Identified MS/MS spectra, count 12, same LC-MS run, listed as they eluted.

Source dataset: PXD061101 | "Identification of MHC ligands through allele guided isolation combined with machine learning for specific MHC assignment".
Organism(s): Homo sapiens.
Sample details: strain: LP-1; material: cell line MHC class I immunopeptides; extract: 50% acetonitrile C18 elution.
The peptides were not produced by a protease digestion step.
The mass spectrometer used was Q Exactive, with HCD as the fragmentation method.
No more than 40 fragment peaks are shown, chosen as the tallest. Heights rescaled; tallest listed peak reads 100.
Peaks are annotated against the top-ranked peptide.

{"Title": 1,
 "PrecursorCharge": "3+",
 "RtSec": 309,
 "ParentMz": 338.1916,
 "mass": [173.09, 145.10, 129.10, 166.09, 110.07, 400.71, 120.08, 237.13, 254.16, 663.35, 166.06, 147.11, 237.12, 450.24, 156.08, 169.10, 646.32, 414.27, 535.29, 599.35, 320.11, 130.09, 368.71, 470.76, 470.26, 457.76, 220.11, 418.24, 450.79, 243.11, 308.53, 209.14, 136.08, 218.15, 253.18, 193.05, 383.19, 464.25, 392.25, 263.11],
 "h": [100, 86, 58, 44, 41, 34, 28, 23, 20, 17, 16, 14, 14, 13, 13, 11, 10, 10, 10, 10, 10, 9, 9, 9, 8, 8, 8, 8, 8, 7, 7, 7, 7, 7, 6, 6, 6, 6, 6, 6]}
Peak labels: 110.07 = immonium H | 129.10 = y1-H2O | 130.09 = y1-NH3 | 147.11 = y1 | 368.71 = y7-CH4SO(2+) | 400.71 = y7(2+) | 418.24 = y8-CH4SO(2+) | 450.24 = y8(2+) | 464.25 = y4 | 535.29 = y5 | 599.35 = y6-CH4SO | 646.32 = y6-NH3 | 663.35 = y6
Call: IVHQAGM(ox)LK
ID confidence: 99%
Elemental formula: C44H77N13O12S
Share of listed intensity explained: 33%
Bonds covered: 6 of 8
Species: Homo sapiens

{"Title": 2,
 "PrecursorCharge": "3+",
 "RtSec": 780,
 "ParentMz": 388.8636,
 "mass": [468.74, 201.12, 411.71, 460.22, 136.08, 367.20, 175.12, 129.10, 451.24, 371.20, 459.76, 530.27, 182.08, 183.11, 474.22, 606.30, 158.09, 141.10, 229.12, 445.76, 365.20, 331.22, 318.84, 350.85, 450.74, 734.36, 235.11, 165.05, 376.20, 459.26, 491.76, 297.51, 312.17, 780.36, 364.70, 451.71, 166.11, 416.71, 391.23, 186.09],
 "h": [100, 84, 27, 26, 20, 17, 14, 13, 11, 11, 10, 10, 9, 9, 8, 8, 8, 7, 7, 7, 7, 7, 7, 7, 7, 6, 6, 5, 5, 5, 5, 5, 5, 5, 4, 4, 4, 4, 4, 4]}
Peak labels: 136.08 = immonium Y | 158.09 = y1-NH3 | 166.11 = y2(2+) | 175.12 = y1 | 186.09 = internal NA | 201.12 = a2 | 229.12 = b2 | 312.17 = y4(2+) | 331.22 = y2 | 376.20 = y5(2+) | 411.71 = y6(2+) | 460.22 = y7-NH3(2+) | 468.74 = y7(2+) | 606.30 = y4-NH3 | 734.36 = y5-NH3
Call: DLNAQYERR
ID confidence: 99%
Elemental formula: C48H77N17O17
Share of listed intensity explained: 63%
Bonds covered: 6 of 8
Species: Homo sapiens

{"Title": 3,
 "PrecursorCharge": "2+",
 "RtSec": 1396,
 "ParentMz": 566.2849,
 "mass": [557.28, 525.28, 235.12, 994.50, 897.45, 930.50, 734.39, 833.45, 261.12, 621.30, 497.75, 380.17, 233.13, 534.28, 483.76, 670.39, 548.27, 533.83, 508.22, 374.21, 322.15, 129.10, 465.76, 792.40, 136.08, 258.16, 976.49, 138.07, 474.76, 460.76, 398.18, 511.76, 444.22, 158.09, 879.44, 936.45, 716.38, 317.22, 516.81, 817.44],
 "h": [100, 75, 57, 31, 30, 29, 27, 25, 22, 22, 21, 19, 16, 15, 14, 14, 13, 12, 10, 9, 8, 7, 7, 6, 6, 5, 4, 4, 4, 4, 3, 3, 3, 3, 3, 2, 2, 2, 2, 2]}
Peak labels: 136.08 = immonium Y | 233.13 = internal PY-CO | 235.12 = b2 | 258.16 = y2-CH4SO | 261.12 = internal PY | 322.15 = y2 | 374.21 = internal PYI | 380.17 = b3-H2O | 398.18 = b3 | 444.22 = y4-CH4SO | 465.76 = y8-CH4SO(2+) | 474.76 = b8-H2O(2+) | 483.76 = b8(2+) | 497.75 = y8(2+) | 508.22 = y4 | 534.28 = p-CH4SO(2+) | 557.28 = p-H2O(2+) | 621.30 = y5 | 670.39 = y6-CH4SO | 716.38 = y6-H2O | 734.39 = y6 | 792.40 = b7-H2O | 833.45 = y7-CH4SO | 879.44 = y7-H2O | 897.45 = y7 | 930.50 = y8-CH4SO | 976.49 = y8-H2O | 994.50 = y8
Call: HPYILADRM(ox)
ID confidence: 99%
Elemental formula: C50H78N14O14S
Share of listed intensity explained: 80%
Bonds covered: 7 of 8
Species: Homo sapiens

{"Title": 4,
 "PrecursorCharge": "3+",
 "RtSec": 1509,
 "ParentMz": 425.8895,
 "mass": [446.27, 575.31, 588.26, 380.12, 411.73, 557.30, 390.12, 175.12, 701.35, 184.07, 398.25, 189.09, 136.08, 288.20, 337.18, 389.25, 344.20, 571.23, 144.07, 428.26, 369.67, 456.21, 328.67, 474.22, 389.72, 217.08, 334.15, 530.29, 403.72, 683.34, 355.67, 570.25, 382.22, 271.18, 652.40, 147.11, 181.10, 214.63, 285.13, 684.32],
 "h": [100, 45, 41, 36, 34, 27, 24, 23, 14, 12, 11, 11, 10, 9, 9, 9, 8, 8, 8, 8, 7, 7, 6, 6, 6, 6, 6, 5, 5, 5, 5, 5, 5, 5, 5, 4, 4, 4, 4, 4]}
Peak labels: 175.12 = y1 | 189.09 = a2 | 214.63 = y4-H2O(2+) | 217.08 = b2 | 271.18 = y2-NH3 | 288.20 = y2 | 389.25 = y3 | 428.26 = y4-H2O | 446.27 = y4 | 456.21 = b4-H2O | 474.22 = b4 | 530.29 = y9(2+) | 557.30 = y5-H2O | 570.25 = b5-H2O | 571.23 = b5-NH3 | 575.31 = y5 | 588.26 = b5 | 683.34 = b6-H2O | 684.32 = b6-NH3 | 701.35 = b6
Call: DTKENLEGTLR
ID confidence: 99%
Elemental formula: C52H90N16O21
Share of listed intensity explained: 62%
Bonds covered: 8 of 10
Species: Homo sapiens

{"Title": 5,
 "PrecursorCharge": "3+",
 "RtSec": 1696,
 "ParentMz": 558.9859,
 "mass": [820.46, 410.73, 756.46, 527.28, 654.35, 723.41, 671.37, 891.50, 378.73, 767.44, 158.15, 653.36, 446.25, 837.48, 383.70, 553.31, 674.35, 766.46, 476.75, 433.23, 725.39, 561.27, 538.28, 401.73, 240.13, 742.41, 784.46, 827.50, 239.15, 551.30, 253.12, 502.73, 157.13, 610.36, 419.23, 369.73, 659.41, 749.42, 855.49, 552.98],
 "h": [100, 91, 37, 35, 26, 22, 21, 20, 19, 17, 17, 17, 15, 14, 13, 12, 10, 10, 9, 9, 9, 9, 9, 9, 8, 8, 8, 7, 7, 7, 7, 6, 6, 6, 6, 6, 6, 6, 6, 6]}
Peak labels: 239.15 = b2-H2O | 240.13 = b2-NH3 | 378.73 = y7-CH4SO(2+) | 401.73 = y7-H2O(2+) | 410.73 = y7(2+) | 446.25 = y8(2+) | 552.98 = p-H2O(3+) | 553.31 = p-NH3(3+) | 561.27 = internal PSTM(ox)K | 653.36 = b6-H2O | 654.35 = b6-NH3 | 659.41 = y6-CH4SO | 671.37 = b6 | 674.35 = internal PSTM(ox)KI | 723.41 = y6 | 756.46 = a7 | 767.44 = b7-NH3 | 784.46 = b7 | 820.46 = y7 | 827.50 = a8 | 837.48 = b8-H2O | 855.49 = b8 | 891.50 = y8
Call: QKEITALAPSTM(ox)KIK
ID confidence: 90%
Elemental formula: C73H131N19O23S
Share of listed intensity explained: 74%
Bonds covered: 4 of 14

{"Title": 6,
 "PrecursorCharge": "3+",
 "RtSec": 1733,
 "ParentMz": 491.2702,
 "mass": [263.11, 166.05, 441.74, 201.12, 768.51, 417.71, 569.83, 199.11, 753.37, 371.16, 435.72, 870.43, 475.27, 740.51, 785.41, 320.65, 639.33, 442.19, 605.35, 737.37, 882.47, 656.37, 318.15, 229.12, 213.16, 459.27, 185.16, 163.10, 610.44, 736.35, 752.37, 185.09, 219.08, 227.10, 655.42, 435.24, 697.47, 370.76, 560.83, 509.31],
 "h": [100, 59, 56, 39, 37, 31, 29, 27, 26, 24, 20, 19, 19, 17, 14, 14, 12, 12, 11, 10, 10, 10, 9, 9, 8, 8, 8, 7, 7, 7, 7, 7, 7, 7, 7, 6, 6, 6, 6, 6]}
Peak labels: 166.05 = y1 | 199.11 = y2-CH4SO | 263.11 = y2 | 371.16 = internal PSAD | 442.19 = internal PSADA | 560.83 = b11-H2O(2+) | 569.83 = b11(2+) | 605.35 = b12(2+) | 610.44 = b5 | 697.47 = b6 | 740.51 = a7 | 768.51 = b7
Call: KRVIISAPSADAPM(ox)
ID confidence: 90%
Elemental formula: C63H110N18O20S
Share of listed intensity explained: 46%
Bonds covered: 6 of 13
Species: Homo sapiens

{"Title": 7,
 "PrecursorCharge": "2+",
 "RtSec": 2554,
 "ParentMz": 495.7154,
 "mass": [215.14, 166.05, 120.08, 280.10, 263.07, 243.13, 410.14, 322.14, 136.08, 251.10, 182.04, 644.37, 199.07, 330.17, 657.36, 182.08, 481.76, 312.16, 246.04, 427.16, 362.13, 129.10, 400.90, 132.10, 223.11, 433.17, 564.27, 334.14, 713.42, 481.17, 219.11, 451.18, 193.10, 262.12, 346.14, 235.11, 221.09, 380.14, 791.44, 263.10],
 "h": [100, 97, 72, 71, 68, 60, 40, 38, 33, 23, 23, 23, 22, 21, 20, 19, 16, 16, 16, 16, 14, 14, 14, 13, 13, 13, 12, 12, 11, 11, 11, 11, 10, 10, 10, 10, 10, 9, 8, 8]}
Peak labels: 120.08 = immonium F | 136.08 = immonium Y | 166.05 = y1 | 215.14 = a2 | 219.11 = internal AF | 223.11 = internal SY-CO | 235.11 = internal YA | 243.13 = b2 | 251.10 = internal SY | 262.12 = internal FN | 263.07 = y2-NH3 | 280.10 = y2 | 312.16 = b3-H2O | 322.14 = internal SYA | 330.17 = b3 | 362.13 = internal ESY-H2O | 380.14 = internal ESY | 410.14 = y3-NH3 | 427.16 = y3 | 451.18 = internal ESYA | 481.17 = y4-NH3 | 564.27 = b5
Call: LESYAFNM(ox)
ID confidence: 95%
Elemental formula: C44H63N9O15S
Share of listed intensity explained: 74%
Bonds covered: 5 of 7

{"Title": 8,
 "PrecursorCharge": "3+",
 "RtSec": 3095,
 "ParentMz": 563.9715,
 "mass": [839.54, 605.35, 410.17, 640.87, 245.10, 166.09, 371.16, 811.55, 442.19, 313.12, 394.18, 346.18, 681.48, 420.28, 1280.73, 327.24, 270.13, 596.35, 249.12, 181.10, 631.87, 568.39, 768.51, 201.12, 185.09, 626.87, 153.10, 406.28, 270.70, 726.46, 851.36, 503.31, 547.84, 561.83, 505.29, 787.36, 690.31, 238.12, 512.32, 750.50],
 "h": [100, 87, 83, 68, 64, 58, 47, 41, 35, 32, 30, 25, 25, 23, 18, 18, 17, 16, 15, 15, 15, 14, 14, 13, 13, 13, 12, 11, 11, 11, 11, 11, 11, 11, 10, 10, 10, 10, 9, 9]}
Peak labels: 166.09 = y1 | 185.09 = internal PS | 201.12 = internal IS | 245.10 = internal PM(ox) | 249.12 = y2-CH4SO | 313.12 = y2 | 346.18 = y3-CH4SO | 371.16 = internal PSAD | 410.17 = y3 | 420.28 = b8(2+) | 442.19 = internal PSADA | 503.31 = b10-H2O(2+) | 512.32 = b10(2+) | 547.84 = b11(2+) | 568.39 = b5 | 596.35 = b12-H2O(2+) | 605.35 = b12(2+) | 631.87 = b13-H2O(2+) | 640.87 = b13(2+) | 681.48 = b6 | 690.31 = y7-CH4SO | 750.50 = b7-H2O | 768.51 = b7 | 787.36 = y8-CH4SO | 811.55 = a8 | 839.54 = b8 | 851.36 = y8 | 1280.73 = b13
Call: AKRVIISAPSADAPM(ox)F
ID confidence: 99%
Elemental formula: C75H124N20O22S
Share of listed intensity explained: 84%
Bonds covered: 10 of 15
Species: Homo sapiens

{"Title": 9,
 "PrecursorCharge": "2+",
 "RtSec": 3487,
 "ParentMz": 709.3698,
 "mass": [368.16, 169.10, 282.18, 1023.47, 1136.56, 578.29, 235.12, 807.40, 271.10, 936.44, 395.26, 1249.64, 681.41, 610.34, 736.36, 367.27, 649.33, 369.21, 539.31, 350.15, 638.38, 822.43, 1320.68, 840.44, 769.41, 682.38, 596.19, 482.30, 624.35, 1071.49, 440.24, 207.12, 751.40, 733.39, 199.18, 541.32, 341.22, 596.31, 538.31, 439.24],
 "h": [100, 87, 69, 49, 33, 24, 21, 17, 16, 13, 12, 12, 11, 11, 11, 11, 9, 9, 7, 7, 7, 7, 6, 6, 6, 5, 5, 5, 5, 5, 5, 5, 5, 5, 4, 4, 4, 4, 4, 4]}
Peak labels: 169.10 = b2 | 207.12 = internal PH-CO | 235.12 = internal PH | 271.10 = y2 | 282.18 = b3 | 350.15 = y3-H2O | 367.27 = a4 | 368.16 = y3 | 369.21 = internal SAPI | 395.26 = b4 | 482.30 = b5 | 578.29 = y5 | 649.33 = y6 | 682.38 = b7 | 736.36 = y7 | 751.40 = b8-H2O | 769.41 = b8 | 807.40 = y8 | 822.43 = b9-H2O | 840.44 = b9 | 936.44 = y9 | 1023.47 = y10 | 1136.56 = y11 | 1249.64 = y12 | 1320.68 = y13
Call: PAILSEASAPIPHD
ID confidence: 99%
Elemental formula: C63H100N16O21
Share of listed intensity explained: 86%
Bonds covered: 11 of 13
Species: Homo sapiens

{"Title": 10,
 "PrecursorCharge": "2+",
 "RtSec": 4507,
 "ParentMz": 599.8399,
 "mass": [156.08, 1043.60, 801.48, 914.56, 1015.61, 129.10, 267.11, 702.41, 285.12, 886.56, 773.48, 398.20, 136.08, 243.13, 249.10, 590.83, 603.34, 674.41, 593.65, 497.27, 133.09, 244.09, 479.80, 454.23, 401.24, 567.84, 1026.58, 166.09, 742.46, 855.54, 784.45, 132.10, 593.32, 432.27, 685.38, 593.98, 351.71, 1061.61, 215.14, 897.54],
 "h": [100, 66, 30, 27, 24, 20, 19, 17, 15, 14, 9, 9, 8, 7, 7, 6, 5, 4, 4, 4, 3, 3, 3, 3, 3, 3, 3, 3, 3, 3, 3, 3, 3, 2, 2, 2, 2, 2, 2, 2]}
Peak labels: 156.08 = y1 | 215.14 = internal LE-CO | 243.13 = internal LE | 267.11 = y2-H2O | 285.12 = y2 | 351.71 = b5(2+) | 398.20 = y3 | 401.24 = b6(2+) | 497.27 = y4 | 590.83 = p-H2O(2+) | 603.34 = b4 | 674.41 = a5 | 685.38 = b5-NH3 | 702.41 = b5 | 773.48 = a6 | 784.45 = b6-NH3 | 801.48 = b6 | 886.56 = a7 | 897.54 = b7-NH3 | 914.56 = b7 | 1015.61 = a8 | 1026.58 = b8-NH3 | 1043.60 = b8
Call: RLFWVVLEH
ID confidence: 99%
Elemental formula: C59H87N15O12
Share of listed intensity explained: 83%
Bonds covered: 5 of 8
Species: Homo sapiens

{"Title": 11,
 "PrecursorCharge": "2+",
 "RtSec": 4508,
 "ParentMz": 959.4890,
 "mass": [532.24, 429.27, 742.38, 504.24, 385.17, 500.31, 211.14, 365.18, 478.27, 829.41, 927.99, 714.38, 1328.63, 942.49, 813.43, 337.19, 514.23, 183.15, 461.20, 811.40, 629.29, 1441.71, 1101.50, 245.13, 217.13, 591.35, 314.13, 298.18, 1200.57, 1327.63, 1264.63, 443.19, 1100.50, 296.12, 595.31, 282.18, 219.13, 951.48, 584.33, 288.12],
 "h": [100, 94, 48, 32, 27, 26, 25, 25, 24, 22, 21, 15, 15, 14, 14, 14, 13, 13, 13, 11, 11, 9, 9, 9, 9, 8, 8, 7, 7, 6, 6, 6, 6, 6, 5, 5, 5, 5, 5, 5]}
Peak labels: 337.19 = a4 | 365.18 = b4 | 478.27 = b5 | 591.35 = b6 | 1100.50 = y9 | 1327.63 = y11
Call: (pyro)-QPGVLIQVYEGERAM(ox)TK
ID confidence: 90%
Elemental formula: C84H136N22O27S
Share of listed intensity explained: 12%
Bonds covered: 4 of 16

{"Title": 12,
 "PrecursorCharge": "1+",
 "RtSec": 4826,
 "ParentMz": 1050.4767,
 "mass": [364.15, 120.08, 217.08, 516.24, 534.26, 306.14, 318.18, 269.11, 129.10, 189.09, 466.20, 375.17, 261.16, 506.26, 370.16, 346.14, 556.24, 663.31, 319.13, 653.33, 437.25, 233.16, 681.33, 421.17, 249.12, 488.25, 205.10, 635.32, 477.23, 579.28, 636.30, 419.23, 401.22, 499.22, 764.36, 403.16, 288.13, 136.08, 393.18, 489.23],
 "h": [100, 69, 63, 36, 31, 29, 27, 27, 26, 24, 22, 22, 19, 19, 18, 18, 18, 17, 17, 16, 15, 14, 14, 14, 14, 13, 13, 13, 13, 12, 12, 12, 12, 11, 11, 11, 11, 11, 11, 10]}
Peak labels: 120.08 = immonium F | 136.08 = immonium Y | 189.09 = a2 | 205.10 = internal GF | 217.08 = b2 | 233.16 = internal FL-CO | 249.12 = internal FT | 261.16 = internal FL | 269.11 = y2 | 288.13 = internal GFT-H2O | 306.14 = internal GFT | 318.18 = internal FLG | 364.15 = b3 | 370.16 = y3 | 393.18 = internal GFTS | 419.23 = internal LGFT | 477.23 = b4 | 499.22 = y4-H2O | 506.26 = a5 | 516.24 = b5-H2O | 534.26 = b5 | 556.24 = y5-H2O | 653.33 = a6 | 663.31 = b6-H2O | 681.33 = b6 | 764.36 = b7-H2O
Call: SEFLGFTSY
ID confidence: 99%
Elemental formula: C50H67N9O16
Share of listed intensity explained: 75%
Bonds covered: 6 of 8
Species: Homo sapiens